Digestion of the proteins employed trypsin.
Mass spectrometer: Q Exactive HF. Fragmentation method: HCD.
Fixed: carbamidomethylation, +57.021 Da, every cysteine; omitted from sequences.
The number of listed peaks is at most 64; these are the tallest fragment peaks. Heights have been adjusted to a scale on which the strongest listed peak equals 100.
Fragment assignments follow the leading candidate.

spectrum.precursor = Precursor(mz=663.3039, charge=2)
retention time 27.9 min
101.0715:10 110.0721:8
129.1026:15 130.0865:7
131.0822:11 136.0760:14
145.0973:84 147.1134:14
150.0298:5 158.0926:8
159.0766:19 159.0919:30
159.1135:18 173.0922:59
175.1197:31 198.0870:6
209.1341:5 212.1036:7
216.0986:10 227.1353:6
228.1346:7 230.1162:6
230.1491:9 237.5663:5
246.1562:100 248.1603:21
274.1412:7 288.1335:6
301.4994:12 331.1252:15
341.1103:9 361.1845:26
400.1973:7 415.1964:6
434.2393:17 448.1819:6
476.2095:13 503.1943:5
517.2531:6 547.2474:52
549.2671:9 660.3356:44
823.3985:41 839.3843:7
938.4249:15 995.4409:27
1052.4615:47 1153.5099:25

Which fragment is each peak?
y1 +R (175.1197), y2 +A (246.1562), y3 +D (361.1845), y4 +D (476.2095), y5 +A (547.2474), y6 +L (660.3356), y7 +Y (823.3985), y8 +D (938.4249), y9 +G (995.4409), y10 +G (1052.4615), y11 +T (1153.5099), b2 +TA (173.0922), b3 +T (274.1412), y1-NH3 (158.0926), a2 (145.0973), int TG-CO (131.0822), int TG (159.0766), int TGG-H2O (198.0870), int TGG (216.0986), int TGGD (331.1252), immonium Y (136.0760)

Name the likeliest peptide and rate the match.
TATGGDYLADDAR
Confidence: 99%